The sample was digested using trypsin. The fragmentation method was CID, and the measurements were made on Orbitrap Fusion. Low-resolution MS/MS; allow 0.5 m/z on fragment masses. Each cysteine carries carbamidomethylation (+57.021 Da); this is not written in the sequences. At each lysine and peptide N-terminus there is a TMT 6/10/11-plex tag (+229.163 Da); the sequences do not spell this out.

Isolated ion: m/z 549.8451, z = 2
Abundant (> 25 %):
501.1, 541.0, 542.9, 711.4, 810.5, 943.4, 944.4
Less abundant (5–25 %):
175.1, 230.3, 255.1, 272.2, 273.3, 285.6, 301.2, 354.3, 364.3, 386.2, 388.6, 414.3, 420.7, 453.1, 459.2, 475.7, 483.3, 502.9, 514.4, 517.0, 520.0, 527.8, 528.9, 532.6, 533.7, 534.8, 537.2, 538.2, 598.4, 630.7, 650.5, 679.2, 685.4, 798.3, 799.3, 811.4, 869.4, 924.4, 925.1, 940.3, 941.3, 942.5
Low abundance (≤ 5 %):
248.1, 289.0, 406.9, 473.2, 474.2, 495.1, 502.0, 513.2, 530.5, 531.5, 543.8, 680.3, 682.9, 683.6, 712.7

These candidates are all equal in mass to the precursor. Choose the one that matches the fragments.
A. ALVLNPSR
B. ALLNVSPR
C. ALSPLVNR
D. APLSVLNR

C, ALSPLVNR. The b and y ion matches total 8 for A, 8 for B, 12 for C and 8 for D.

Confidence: 99%
Interpreted peaks: 175.1 y_1, 272.2 y_2-NH3, 289.0 y_2, 301.2 b_1, 386.2 a_2, 414.3 b_2, 473.2 a_3, 501.1 b_3 or y_4, 541.0 precursor-H2O^2+, 598.4 y_5 or b_4, 685.4 y_6, 711.4 b_5, 798.3 y_7, 799.3 y_7 isotope, 810.5 b_6, 811.4 b_6 isotope, 924.4 b_7